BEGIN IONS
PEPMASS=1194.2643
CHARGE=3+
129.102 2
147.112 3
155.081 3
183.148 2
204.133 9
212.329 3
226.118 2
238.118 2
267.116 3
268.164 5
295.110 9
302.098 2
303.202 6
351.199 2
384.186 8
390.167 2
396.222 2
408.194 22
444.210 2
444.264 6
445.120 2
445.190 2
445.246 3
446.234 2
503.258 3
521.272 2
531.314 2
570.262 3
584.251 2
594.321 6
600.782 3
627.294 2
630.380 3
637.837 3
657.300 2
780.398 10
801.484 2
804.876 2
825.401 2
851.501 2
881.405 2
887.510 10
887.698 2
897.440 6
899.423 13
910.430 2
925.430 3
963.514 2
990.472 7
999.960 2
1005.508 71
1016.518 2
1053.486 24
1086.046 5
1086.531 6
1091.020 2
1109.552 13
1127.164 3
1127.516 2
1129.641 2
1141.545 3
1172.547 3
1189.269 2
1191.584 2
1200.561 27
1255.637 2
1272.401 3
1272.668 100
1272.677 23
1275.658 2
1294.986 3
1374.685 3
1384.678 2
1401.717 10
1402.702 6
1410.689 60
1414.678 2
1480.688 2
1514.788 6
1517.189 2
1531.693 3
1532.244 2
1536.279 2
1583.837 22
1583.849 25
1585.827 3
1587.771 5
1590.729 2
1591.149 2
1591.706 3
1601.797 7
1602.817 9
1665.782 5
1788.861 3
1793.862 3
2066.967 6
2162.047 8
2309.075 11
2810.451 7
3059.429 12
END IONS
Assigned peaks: y1-H2O = 129.102, y1 = 147.112, int(PG) = 155.081, int(PQ) = 226.118, int(PGI) = 268.164, b3 = 302.098, int(PSAQ) = 384.186, int(GIPQ) = 396.222, y8^2 = 503.258, int(PSAQW) = 570.262, y5 = 594.321, b10^2 = 600.782, y6 = 780.398, b16^2 = 897.440, b8 = 925.430, b17^2 = 990.472, y8 = 1005.508, b9 = 1053.486, y19^2 = 1086.046, b10 = 1200.561, y11-NH3 = 1255.637, y11 = 1272.677, y12-NH3 = 1384.678, y12 = 1401.717, b12 = 1410.689, y13 = 1514.788, y14-H2O = 1583.837, y14 = 1601.797, b15 = 1665.782, b16 = 1793.862, b18 = 2066.967, b19-H2O = 2162.047, b20 = 2309.075
Interpretation: DADEPQRLQFPLPSAQWSLEPGIPQWANYVK (confidence 0.90)
Modifications: none
Theoretical neutral mass: 3579.7787 Da
Organism: Mus musculus
Order not fixed by the main ion series: D1-D3, E4-L8, P11-L12, P13-A15, P21-I23, P24-Q25, A27-V30

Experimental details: Species in the dataset: Homo sapiens and Mus musculus. Sample conditions: method: HCD, Orbitrap MS/MS peak list (MaxQuant). Digestion enzyme: trypsin. The peak lists were processed by MaxQuant, which moves fragments of known charge to their 1+ m/z.